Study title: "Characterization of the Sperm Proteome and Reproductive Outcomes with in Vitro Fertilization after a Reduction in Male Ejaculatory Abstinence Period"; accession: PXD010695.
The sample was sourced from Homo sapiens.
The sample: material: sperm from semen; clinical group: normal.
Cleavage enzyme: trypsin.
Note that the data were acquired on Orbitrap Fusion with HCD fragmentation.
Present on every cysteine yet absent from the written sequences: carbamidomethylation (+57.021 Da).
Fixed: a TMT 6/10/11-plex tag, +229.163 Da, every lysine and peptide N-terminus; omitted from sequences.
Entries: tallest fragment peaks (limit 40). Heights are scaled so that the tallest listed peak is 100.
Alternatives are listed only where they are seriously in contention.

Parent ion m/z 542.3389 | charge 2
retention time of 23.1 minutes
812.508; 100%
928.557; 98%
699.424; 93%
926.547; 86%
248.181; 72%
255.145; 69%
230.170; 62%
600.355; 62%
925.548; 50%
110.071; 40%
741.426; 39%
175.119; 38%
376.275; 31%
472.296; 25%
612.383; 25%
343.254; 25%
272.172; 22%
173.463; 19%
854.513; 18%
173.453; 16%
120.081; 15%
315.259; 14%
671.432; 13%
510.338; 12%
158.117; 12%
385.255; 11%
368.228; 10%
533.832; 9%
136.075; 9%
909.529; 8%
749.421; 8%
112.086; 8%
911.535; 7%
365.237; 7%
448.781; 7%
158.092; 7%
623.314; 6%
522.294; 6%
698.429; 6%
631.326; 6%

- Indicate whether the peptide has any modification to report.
  None to report.

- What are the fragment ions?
  175.119  y1
272.172  y2
385.255  y3
612.383  y5
741.426  y6
343.254  b1
472.296  b2
600.355  b3
699.424  b4
812.508  b5
158.092  y1-NH3
255.145  y2-NH3
368.228  y3-NH3
315.259  a1
671.432  a4
533.832  precursor-NH3 2+
112.086  immonium R-NH3
230.170  intact tag

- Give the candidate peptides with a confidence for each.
  - LEQVLPR: 99%

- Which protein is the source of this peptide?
  Intraflagellar transport protein 172 homolog (IFT172, Q9UG01), residues 1658 to 1664.

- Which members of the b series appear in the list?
  b1, b2, b3, b4 and b5.

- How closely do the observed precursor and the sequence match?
  Theoretical m/z = 542.3398, thus error = -1.7 ppm.

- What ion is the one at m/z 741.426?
  The signal at m/z 741.426 corresponds to y6, namely the last 6 residues (EQVLPR), charge 1+.